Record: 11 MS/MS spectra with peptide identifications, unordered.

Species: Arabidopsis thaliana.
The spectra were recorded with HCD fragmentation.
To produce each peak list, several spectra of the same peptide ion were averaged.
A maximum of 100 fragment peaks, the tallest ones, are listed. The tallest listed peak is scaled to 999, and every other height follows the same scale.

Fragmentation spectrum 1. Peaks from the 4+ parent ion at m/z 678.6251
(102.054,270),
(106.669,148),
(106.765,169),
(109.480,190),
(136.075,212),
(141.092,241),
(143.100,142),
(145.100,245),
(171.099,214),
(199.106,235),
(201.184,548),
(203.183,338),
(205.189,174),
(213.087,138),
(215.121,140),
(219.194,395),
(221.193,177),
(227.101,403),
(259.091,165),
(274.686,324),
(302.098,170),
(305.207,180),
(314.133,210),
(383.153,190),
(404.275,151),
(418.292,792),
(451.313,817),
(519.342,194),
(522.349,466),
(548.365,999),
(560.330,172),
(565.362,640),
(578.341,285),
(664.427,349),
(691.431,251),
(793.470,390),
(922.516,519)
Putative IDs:
* [iTRAQ8plex]-IFVEELGAPESSLLN[Deamidated]C[Carbamidomethyl]VPK[iTRAQ8plex]	probable
Theoretical neutral mass: 2710.4713 Da; Explained intensity: 54%; Taxon: Arabidopsis thaliana; Order not fixed by the main ion series: L6-V17
Peak assignments: 451.313 y(1) +K[iTRAQ8plex], 548.365 y(2) +P, 274.686 y(2)^2+, 418.292 b(1) +[iTRAQ8plex]-I, 565.362 b(2) +F, 664.427 b(3) +V, 793.470 b(4) +E, 922.516 b(5) +E, 199.106 int. PE-28, 227.101 int. PE, 259.091 int. EE, 314.133 int. PES, 102.054 Imm-E, 305.207 tag ion

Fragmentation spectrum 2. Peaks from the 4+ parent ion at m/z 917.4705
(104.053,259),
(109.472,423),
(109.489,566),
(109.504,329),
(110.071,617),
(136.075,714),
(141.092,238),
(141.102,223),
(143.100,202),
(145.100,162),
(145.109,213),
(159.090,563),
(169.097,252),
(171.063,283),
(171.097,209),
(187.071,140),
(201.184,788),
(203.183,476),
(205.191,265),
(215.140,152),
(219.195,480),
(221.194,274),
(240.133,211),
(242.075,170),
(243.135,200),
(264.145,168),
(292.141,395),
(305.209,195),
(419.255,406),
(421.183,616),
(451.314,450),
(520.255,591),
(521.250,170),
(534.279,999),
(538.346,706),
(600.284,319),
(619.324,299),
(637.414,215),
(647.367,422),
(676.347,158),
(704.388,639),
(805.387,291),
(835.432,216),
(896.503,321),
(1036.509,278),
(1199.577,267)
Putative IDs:
* [iTRAQ8plex]-NDLGMSNYPMVPGHEVVGEVLEVGSDVSK[iTRAQ8plex]	probable
Theoretical neutral mass: 3665.8531 Da; Explained intensity: 53%; Taxon: Arabidopsis thaliana; Order not fixed by the main ion series: S6-N7, P9-V23, G24-D26
Peak assignments: 451.314 y(1) +K[iTRAQ8plex], 538.346 y(2) +S, 637.414 y(3) +V, 896.503 y(6) +GSD, 419.255 b(1) +[iTRAQ8plex]-N, 534.279 b(2) +D, 647.367 b(3) +L, 704.388 b(4) +G, 835.432 b(5) +M, 1036.509 b(7) +SN, 1199.577 b(8) +Y, 292.141 int. PGH, 421.183 int. PGHE, 520.255 int. PGHEV, 619.324 int. PGHEVV, 104.053 Imm-M, 110.071 Imm-H, 136.075 Imm-Y, 305.209 tag ion, 521.250 int. PGHEV isotope

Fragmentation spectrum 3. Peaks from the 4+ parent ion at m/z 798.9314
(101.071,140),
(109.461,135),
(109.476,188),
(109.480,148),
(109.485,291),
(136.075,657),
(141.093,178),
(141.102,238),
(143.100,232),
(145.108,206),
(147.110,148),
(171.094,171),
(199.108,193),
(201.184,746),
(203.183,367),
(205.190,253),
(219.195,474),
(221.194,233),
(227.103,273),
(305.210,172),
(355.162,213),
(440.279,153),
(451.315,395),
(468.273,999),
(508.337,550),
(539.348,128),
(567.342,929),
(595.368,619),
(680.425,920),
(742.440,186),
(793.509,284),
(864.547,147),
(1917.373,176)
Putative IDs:
* [iTRAQ8plex]-YVLLATYAERPTPEQIDDAFSGK[iTRAQ8plex]	probable
Theoretical neutral mass: 3191.6964 Da; Explained intensity: 62%; Taxon: Arabidopsis thaliana; Order not fixed by the main ion series: T6-A19
Peak assignments: 451.315 y(1) +K[iTRAQ8plex], 508.337 y(2) +G, 595.368 y(3) +S, 742.440 y(4) +F, 468.273 b(1) +[iTRAQ8plex]-Y, 567.342 b(2) +V, 680.425 b(3) +L, 793.509 b(4) +L, 864.547 b(5) +A, 440.279 a(1), 539.348 a(2), 199.108 int. PT, 227.103 int. PE, 355.162 int. PEQ, 101.071 Imm-Q, 136.075 Imm-Y, 305.210 tag ion

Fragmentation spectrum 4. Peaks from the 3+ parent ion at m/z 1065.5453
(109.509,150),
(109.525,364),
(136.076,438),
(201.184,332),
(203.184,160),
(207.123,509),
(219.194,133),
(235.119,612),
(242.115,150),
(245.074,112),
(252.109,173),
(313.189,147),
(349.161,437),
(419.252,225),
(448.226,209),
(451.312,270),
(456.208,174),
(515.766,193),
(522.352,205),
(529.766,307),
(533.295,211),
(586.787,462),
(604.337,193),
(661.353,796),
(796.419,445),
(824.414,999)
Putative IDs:
* [iTRAQ8plex]-NNAGYPHNVVFDEDEIPSGVDVAK[iTRAQ8plex]	probable
Theoretical neutral mass: 3193.6141 Da; Explained intensity: 84%; Taxon: Arabidopsis thaliana; Order not fixed by the main ion series: P6-H7, V9-V22
Peak assignments: 451.312 y(1) +K[iTRAQ8plex], 522.352 y(2) +A, 419.252 b(1) +[iTRAQ8plex]-N, 533.295 b(2) +N, 604.337 b(3) +A, 661.353 b(4) +G, 824.414 b(5) +Y, 529.766 b(7)^2+ +PH, 586.787 b(8)^2+ +N, 796.419 a(5), 207.123 int. PH-28, 235.119 int. PH, 242.115 int. PSG, 245.074 int. DE, 252.109 int. HN, 313.189 int. NVV, 349.161 int. PHN, 448.226 int. PHNV, 456.208 int. PSGVD, 136.076 Imm-Y

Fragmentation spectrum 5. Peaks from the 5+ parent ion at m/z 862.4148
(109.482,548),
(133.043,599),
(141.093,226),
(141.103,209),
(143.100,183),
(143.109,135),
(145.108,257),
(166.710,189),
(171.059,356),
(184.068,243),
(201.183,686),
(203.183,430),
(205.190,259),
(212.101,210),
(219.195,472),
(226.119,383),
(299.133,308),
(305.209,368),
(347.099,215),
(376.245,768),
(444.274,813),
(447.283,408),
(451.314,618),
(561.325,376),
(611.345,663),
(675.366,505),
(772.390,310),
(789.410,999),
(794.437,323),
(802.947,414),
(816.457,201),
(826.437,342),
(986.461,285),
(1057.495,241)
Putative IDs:
* [iTRAQ8plex]-AANNNPQGTK[iTRAQ8plex]PNSLVC[Carbamidomethyl]ANC[Carbamidomethyl]EGEGC[Carbamidomethyl]VAC[Carbamidomethyl]SQC[Carbamidomethyl]K[iTRAQ8plex]	probable
Theoretical neutral mass: 4307.0378 Da; Explained intensity: 62%; Taxon: Arabidopsis thaliana; Order not fixed by the main ion series: P6-K10, P11-V25, S28-Q29
Peak assignments: 451.314 y(1) +K[iTRAQ8plex], 611.345 y(2) +C[Carbamidomethyl], 826.437 y(4) +SQ, 986.461 y(5) +C[Carbamidomethyl], 1057.495 y(6) +A, 376.245 b(1) +[iTRAQ8plex]-A, 447.283 b(2) +A, 561.325 b(3) +N, 675.366 b(4) +N, 789.410 b(5) +N, 802.947 b(10)^2+, 772.390 b(5)-17, 794.437 b(10)-17^2+, 212.101 int. NP, 226.119 int. PQ, 299.133 int. PNS, 347.099 int. C[Carbamidomethyl]EG, 133.043 Imm-C(cam), 305.209 tag ion

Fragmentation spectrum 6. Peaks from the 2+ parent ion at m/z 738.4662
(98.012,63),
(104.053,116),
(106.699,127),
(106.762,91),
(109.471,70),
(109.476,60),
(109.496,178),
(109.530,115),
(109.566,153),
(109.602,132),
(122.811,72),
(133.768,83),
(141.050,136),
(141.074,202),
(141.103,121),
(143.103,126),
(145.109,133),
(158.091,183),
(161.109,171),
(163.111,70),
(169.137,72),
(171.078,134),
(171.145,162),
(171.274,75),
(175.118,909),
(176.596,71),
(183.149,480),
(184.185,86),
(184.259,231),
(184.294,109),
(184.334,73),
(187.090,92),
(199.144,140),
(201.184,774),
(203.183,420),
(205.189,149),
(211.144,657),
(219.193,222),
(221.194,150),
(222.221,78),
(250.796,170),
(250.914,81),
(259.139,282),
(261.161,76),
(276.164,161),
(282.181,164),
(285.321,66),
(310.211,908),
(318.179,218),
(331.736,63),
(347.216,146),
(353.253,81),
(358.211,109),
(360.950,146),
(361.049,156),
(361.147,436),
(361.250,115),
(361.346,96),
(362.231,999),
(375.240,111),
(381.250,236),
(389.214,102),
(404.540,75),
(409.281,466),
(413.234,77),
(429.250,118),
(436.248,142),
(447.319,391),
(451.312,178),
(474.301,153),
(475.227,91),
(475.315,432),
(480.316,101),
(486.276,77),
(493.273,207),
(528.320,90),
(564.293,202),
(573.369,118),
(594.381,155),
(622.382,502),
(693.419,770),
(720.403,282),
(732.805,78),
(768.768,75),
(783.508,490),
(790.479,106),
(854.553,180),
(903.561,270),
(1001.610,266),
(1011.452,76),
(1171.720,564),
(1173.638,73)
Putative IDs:
* [iTRAQ8plex]-GLFAPLVVVTR	secure
Theoretical neutral mass: 1474.9178 Da; Explained intensity: 44%; Taxon: Arabidopsis thaliana; Order not fixed by the main ion series: none
Peak assignments: 175.118 y(1) +R, 276.164 y(2) +T, 375.240 y(3) +V, 474.301 y(4) +V, 573.369 y(5) +V, 783.508 y(7) +PL, 854.553 y(8) +A, 1001.610 y(9) +F, 362.231 b(1) +[iTRAQ8plex]-G, 475.315 b(2) +L, 622.382 b(3) +F, 693.419 b(4) +A, 790.479 b(5) +P, 903.561 b(6) +L, 158.091 y(1)-17, 259.139 y(2)-17, 358.211 y(3)-17, 447.319 a(2), 594.381 a(3), 282.181 int. APL, 310.211 int. PLV, 381.250 int. APLV, 409.281 int. PLVV, 429.250 int. LFAP

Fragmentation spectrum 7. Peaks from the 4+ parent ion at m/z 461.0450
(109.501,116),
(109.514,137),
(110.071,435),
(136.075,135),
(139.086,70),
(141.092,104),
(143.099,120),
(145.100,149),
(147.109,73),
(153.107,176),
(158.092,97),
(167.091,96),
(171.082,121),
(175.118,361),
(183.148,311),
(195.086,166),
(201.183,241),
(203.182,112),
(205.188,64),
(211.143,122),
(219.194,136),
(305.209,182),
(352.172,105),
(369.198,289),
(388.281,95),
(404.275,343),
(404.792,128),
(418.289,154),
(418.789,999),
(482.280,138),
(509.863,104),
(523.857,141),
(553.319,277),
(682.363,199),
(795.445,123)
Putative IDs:
* [iTRAQ8plex]-VK[iTRAQ8plex]PLLEALGHR	secure
Theoretical neutral mass: 1840.1508 Da; Explained intensity: 66%; Taxon: Arabidopsis thaliana; Order not fixed by the main ion series: P3-L4, G9-H10
Peak assignments: 175.118 y(1) +R, 369.198 y(3) +GH, 482.280 y(4) +L, 553.319 y(5) +A, 682.363 y(6) +E, 795.445 y(7) +L, 404.275 b(1) +[iTRAQ8plex]-V, 418.789 b(2)^2+ +K[iTRAQ8plex], 523.857 b(4)^2+ +PL, 158.092 y(1)-17, 352.172 y(3)-17, 167.091 int. GH-28, 183.148 int. PL-28, 195.086 int. GH, 211.143 int. PL, 110.071 Imm-H, 305.209 tag ion

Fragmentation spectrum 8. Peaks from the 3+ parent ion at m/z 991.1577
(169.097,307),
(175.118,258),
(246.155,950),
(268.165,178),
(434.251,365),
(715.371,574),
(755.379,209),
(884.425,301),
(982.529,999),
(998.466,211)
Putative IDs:
* [iTRAQ8plex]-EGTYENTEGFTQQTVPAVPTVGDAR	probable
Theoretical neutral mass: 2970.4514 Da; Explained intensity: 100%; Taxon: Arabidopsis thaliana; Order not fixed by the main ion series: G2-Y4, T7-V15, P16-V18, P19-D23
Peak assignments: 175.118 y(1) +R, 246.155 y(2) +A, 715.371 y(7), 982.529 y(10) +PAV, 434.251 b(1) +[iTRAQ8plex]-E, 755.379 b(4) +GTY, 884.425 b(5) +E, 998.466 b(6) +N, 169.097 int. PA, 268.165 int. VPA

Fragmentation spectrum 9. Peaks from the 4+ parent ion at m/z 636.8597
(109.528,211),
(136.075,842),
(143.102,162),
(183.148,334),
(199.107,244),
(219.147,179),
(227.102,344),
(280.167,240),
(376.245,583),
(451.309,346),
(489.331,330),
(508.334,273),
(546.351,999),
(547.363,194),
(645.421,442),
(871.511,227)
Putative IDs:
* [iTRAQ8plex]-AIGVPEPLSVFVDSYGTGK[iTRAQ8plex]	probable
Theoretical neutral mass: 2543.4097 Da; Explained intensity: 81%; Taxon: Arabidopsis thaliana; Order not fixed by the main ion series: P5-E6, P7-T17
Peak assignments: 451.309 y(1) +K[iTRAQ8plex], 508.334 y(2) +G, 376.245 b(1) +[iTRAQ8plex]-A, 489.331 b(2) +I, 546.351 b(3) +G, 645.421 b(4) +V, 871.511 b(6) +PE, 199.107 int. PE-28, 227.102 int. PE, 136.075 Imm-Y, 547.363 b(3) isotope

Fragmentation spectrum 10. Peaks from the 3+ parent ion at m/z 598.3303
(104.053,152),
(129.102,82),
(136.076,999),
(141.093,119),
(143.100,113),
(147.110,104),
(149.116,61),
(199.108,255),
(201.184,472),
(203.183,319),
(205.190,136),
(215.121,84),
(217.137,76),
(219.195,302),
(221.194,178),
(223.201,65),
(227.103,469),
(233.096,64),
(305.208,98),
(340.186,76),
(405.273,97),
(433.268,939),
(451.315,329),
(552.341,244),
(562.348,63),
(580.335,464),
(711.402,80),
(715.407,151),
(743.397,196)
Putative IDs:
* [iTRAQ8plex]-QFYPEIMEK[iTRAQ8plex]	secure
Theoretical neutral mass: 1791.9691 Da; Explained intensity: 68%; Order not fixed by the main ion series: P4-I6, M7-E8
Peak assignments: 451.315 y(1) +K[iTRAQ8plex], 711.402 y(3) +ME, 433.268 b(1) +[iTRAQ8plex]-Q, 580.335 b(2) +F, 743.397 b(3) +Y, 562.348 y(2)-18, 405.273 a(1), 552.341 a(2), 715.407 a(3), 199.108 int. PE-28, 227.103 int. PE, 340.186 int. PEI, 104.053 Imm-M, 136.076 Imm-Y, 305.208 tag ion

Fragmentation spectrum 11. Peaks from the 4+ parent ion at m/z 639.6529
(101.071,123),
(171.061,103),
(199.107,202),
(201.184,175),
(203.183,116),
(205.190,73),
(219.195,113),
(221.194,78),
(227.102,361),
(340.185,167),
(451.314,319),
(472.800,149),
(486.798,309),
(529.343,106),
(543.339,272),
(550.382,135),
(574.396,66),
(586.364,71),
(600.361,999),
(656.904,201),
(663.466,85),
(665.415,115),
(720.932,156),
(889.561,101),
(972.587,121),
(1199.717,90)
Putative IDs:
* [iTRAQ8plex]-IRPPGFINLQILPELVK[iTRAQ8plex]	secure
Theoretical neutral mass: 2554.5824 Da; Explained intensity: 77%; Taxon: Arabidopsis thaliana; Order not fixed by the main ion series: I1-R2, P3-F6, P13-E14
Peak assignments: 451.314 y(1) +K[iTRAQ8plex], 550.382 y(2) +V, 663.466 y(3) +L, 889.561 y(5) +PE, 574.396 b(2) +[iTRAQ8plex]-IR, 972.587 b(6), 486.798 b(6)^2+, 543.339 b(7)^2+ +I, 1199.717 b(8) +N, 600.361 b(8)^2+, 656.904 b(9)^2+ +L, 720.932 b(10)^2+ +Q, 199.107 int. PE-28, 227.102 int. PE, 340.185 int. LPE, 101.071 Imm-Q